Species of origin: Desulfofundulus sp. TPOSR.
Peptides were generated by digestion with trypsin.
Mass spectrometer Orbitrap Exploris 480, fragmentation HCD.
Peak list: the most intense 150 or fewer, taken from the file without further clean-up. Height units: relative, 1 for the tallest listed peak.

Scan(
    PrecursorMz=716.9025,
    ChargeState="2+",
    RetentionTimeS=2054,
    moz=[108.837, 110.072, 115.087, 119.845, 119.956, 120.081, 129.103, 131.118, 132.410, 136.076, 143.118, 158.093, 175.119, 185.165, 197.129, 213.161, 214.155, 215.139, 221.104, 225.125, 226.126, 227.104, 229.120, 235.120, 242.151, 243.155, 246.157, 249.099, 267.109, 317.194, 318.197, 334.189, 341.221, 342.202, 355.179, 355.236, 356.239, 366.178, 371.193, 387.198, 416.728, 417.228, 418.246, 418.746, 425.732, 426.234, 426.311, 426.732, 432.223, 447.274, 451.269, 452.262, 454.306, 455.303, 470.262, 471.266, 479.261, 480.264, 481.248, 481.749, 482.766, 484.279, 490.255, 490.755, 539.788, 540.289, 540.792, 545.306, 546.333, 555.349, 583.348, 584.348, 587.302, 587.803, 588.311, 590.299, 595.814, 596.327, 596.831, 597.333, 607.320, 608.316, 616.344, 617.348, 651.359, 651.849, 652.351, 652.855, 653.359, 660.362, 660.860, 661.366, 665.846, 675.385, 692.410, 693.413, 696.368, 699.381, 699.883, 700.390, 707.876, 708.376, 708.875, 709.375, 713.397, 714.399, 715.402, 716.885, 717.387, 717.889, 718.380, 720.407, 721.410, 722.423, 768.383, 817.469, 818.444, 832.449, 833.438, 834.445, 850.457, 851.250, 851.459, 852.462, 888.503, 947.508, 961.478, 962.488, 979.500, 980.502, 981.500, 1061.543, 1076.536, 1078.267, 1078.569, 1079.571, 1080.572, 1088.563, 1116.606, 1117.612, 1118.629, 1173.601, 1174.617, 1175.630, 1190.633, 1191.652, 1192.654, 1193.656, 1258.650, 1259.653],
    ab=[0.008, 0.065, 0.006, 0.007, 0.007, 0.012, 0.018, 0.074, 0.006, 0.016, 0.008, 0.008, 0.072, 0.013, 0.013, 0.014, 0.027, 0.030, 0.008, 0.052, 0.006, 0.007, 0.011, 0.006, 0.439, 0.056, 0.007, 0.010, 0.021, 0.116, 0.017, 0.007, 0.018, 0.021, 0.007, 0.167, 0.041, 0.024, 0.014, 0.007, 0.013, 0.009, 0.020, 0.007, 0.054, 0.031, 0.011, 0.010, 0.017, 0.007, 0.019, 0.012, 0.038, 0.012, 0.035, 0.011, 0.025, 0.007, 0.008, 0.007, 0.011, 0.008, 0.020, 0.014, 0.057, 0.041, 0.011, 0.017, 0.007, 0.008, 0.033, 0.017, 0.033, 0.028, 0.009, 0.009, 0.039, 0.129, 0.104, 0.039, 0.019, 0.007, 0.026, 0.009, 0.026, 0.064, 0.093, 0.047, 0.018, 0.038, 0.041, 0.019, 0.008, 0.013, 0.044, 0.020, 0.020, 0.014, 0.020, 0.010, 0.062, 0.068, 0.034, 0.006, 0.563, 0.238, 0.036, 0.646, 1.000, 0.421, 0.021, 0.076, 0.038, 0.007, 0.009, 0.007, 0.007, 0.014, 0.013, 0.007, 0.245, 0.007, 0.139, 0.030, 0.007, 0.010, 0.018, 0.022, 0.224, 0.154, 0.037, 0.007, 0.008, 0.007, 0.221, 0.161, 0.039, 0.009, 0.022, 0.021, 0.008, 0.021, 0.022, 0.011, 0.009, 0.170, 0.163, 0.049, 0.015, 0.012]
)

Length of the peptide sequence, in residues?
The peptide has 13 residues.

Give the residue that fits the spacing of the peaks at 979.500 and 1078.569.
The spacing of 99.069 matches valine (V), whose residue mass is 99.068.

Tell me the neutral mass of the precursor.
Mass (neutral) 1431.790 Da, computed as (m/z − 1.00728) × 2.

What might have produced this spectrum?
IQIVEHPALDAAR
Certainty: very high, 99%
Close rivals: none

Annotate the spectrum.
110.072 -> immonium H; 158.093 -> y(1)-NH3; 175.119 -> y(1); 185.165 -> int IV-CO; 213.161 -> int IV; 214.155 -> a(2); 225.125 -> b(2)-NH3; 226.126 -> b(2)-NH3 M+1; 229.120 -> int VE; 235.120 -> int HP; 242.151 -> b(2); 243.155 -> b(2) M+1; 246.157 -> y(2); 249.099 -> int EH-H2O; 267.109 -> int EH; 317.194 -> y(3); 318.197 -> y(3) M+1; 341.221 -> int QIV; 342.202 -> int IVE; 355.236 -> b(3); 356.239 -> b(3) M+1; 366.178 -> int VEH; 371.193 -> int ALDA; 416.728 -> y(8)-H2O++; 417.228 -> y(8)-H2O++ M+1; 425.732 -> y(8)++; 426.234 -> y(8)++ M+1; 426.311 -> a(4); 426.732 -> y(8)++ M+2; 432.223 -> y(4); 454.306 -> b(4); 470.262 -> int QIVE; 471.266 -> int QIVE M+1; 479.261 -> int IVEH; 480.264 -> int IVEH M+1; 481.248 -> y(9)-H2O++; 481.749 -> y(9)-H2O++ M+1; 490.255 -> y(9)++; 490.755 -> y(9)++ M+1; 539.788 -> y(10)++; 540.289 -> y(10)++ M+1; 540.792 -> y(10)++ M+2; 545.306 -> y(5); 555.349 -> a(5); 583.348 -> b(5); 584.348 -> b(5) M+1; 596.327 -> y(11)++; 596.831 -> y(11)++ M+1; 597.333 -> y(11)++ M+2; 616.344 -> y(6); 617.348 -> y(6) M+1; 651.359 -> y(12)-H2O++; 651.849 -> y(12)-NH3++; 652.351 -> y(12)-NH3++ M+1; 652.855 -> y(12)-NH3++ M+2; 653.359 -> y(12)-NH3++ M+3; 660.362 -> y(12)++; 660.860 -> y(12)++ M+1; 661.366 -> y(12)++ M+2; 692.410 -> a(6); 693.413 -> a(6) M+1; 696.368 -> y(7)-NH3; 713.397 -> y(7); 714.399 -> y(7) M+1; 715.402 -> y(7) M+2; 720.407 -> b(6); 721.410 -> b(6) M+1; 832.449 -> y(8)-H2O; 850.457 -> y(8); 851.459 -> y(8) M+1; 852.462 -> y(8) M+2; 888.503 -> b(8); 979.500 -> y(9); 980.502 -> y(9) M+1; 981.500 -> y(9) M+2; 1061.543 -> y(10)-NH3; 1078.569 -> y(10); 1079.571 -> y(10) M+1; 1080.572 -> y(10) M+2; 1116.606 -> b(10); 1117.612 -> b(10) M+1; 1174.617 -> y(11)-NH3; 1175.630 -> y(11)-NH3 M+1; 1191.652 -> y(11); 1192.654 -> y(11) M+1; 1193.656 -> y(11) M+2

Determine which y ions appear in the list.
y1, y2, y3, y4, y5, y6, y7, y8, y9, y10, y11 and y12.

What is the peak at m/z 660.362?
Assignment for m/z 660.362: y(12)++, i.e. the last 12 residues (QIVEHPALDAAR), charge 2+.